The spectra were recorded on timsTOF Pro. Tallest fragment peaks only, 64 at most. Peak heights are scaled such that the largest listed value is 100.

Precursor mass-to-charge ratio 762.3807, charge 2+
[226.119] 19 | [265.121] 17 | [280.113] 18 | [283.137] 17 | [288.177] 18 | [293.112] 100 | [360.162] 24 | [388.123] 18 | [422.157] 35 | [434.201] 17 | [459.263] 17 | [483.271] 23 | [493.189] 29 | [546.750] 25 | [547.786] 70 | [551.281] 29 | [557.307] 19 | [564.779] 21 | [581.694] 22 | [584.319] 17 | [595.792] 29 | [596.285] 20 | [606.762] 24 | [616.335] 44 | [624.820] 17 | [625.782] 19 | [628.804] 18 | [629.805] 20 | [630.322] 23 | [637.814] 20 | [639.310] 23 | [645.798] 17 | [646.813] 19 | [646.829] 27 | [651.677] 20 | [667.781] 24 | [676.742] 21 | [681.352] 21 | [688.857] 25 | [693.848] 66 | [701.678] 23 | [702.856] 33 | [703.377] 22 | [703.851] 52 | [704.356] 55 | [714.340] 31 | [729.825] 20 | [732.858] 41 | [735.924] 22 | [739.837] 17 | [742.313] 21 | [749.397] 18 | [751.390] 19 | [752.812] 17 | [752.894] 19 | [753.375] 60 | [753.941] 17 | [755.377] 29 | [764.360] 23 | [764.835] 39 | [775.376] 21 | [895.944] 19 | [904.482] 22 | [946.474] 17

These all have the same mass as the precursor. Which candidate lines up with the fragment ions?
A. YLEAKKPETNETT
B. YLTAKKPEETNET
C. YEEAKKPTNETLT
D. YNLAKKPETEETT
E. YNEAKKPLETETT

Option C.

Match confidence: 95%
Matched peaks:
293.11: b2
693.85: b12-H2O²⁺
753.38: prec-H2O²⁺
616.34: y11²⁺
422.16: b3
702.86: b12²⁺
595.79: b10²⁺
493.19: b4
775.38: y7
749.40: b6
265.12: a2